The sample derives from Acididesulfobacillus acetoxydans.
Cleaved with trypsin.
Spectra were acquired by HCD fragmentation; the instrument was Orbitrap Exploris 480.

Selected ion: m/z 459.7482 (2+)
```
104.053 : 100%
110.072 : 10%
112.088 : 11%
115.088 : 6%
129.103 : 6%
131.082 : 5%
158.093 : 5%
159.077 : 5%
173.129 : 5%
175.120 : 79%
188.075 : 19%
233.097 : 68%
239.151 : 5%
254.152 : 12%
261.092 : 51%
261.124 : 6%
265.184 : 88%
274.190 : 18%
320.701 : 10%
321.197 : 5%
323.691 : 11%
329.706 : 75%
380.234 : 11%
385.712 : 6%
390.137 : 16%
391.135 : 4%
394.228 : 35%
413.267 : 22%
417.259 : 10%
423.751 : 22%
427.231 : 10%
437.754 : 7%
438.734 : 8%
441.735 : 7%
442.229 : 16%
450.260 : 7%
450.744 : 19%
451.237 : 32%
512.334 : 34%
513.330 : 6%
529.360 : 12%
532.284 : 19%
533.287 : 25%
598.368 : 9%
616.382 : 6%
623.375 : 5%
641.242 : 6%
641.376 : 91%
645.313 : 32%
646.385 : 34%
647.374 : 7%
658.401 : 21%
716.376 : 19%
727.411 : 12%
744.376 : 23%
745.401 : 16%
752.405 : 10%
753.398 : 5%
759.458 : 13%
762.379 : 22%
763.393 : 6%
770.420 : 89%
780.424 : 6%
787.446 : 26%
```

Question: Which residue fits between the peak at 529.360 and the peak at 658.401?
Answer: The gap amounts to 129.041; the matching residue is glutamate (E) at residue mass 129.043.

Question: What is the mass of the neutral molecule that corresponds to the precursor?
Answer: A neutral mass of 917.482 Da follows from (m/z − 1.00728) × 2.

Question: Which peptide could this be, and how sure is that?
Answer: MEEVRVR
How sure: 0.99
Could also be: nothing close

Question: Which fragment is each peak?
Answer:
* 175.120 = y1
* 274.190 = y2
* 529.360 = y4
* 265.184 = y4 2+
* 658.401 = y5
* 329.706 = y5 2+
* 787.446 = y6
* 394.228 = y6 2+
* 261.092 = b2
* 390.137 = b3
* 744.376 = b6
* 158.093 = y1-NH3
* 413.267 = y3-NH3
* 512.334 = y4-NH3
* 641.376 = y5-NH3
* 320.701 = y5-H2O 2+
* 770.420 = y6-NH3
* 385.712 = y6-NH3 2+
* 233.097 = a2
* 716.376 = a6
* 450.744 = precursor-H2O 2+
* 451.237 = precursor-NH3 2+
* 104.053 = M immonium
* 112.088 = R-NH3 immonium